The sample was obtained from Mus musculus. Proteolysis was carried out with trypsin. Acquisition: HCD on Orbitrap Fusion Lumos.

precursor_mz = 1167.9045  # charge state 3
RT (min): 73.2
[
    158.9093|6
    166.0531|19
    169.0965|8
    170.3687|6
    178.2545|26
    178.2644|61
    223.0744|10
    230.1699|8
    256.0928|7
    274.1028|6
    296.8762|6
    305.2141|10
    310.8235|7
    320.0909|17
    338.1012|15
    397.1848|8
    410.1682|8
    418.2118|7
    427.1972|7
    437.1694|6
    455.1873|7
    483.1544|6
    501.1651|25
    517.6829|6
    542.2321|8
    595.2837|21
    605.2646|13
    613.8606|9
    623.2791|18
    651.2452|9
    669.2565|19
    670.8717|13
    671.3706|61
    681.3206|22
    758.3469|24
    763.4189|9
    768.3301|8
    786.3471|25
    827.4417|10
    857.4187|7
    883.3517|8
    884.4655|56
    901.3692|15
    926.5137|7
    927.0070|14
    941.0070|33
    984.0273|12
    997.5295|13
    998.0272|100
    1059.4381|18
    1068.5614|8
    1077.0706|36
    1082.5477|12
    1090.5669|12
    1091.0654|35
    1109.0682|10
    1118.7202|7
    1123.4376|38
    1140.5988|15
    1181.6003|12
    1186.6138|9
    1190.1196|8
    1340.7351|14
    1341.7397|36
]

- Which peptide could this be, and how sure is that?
  - [TMTpro]-TC[Carbamidomethyl]DIK[TMTpro]DPSQNINWVVPEGGGGPAYN[Deamidated]GM[Oxidation] (confidence 98%)

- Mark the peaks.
  166.0531 (y1), 169.0965 (internal PA), 223.0744 (y2), 274.1028 (y3-CH4SO), 305.2141 (whole tag), 320.0909 (y3-H2O), 338.1012 (y3), 427.1972 (internal PSQN), 437.1694 (y4-CH4SO), 455.1873 (internal PEGGGG), 483.1544 (y4-H2O), 501.1651 (y4), 613.8606 (b5++), 669.2565 (y6), 671.3706 (b6++), 681.3206 (b3), 763.4189 (b8++), 827.4417 (b9++), 884.4655 (b10++), 941.0070 (b11++), 998.0272 (b12++), 1059.4381 (y12-CH4SO), 1082.5477 (b13-NH3++), 1091.0654 (b13++), 1123.4376 (y12), 1140.5988 (b14++), 1341.7397 (b6)